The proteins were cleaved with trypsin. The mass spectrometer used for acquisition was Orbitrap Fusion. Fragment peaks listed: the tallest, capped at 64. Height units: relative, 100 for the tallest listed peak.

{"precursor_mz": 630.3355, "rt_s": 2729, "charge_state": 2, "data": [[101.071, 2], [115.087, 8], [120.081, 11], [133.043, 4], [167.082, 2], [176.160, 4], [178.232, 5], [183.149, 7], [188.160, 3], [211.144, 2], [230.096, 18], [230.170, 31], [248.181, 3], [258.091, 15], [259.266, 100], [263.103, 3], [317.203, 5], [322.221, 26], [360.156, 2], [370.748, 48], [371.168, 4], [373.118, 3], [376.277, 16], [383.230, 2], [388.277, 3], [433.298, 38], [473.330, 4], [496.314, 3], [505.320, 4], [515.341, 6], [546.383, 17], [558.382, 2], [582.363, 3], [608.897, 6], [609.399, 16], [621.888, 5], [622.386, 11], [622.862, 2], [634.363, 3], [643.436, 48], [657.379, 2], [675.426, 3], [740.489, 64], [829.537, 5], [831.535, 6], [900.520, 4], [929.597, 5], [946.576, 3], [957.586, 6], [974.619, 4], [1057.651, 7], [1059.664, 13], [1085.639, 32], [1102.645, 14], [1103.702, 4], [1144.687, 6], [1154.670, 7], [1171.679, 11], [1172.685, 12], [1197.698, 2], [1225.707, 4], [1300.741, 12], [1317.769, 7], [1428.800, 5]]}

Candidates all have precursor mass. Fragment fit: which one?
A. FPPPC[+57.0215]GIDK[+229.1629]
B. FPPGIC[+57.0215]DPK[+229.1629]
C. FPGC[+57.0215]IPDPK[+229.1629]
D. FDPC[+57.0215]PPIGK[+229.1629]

D

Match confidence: very high, 99%
Fragment annotation:
- 120.08: Imm-F
- 133.04: Imm-C(cam)
- 230.17: tag ion
- 263.10: b2
- 322.22: y4^2
- 360.16: b3
- 370.75: y5^2
- 373.12: internal-DPC[+57.0215]
- 376.28: y1
- 433.30: y2
- 546.38: y3
- 643.44: y4
- 740.49: y5
- 900.52: y6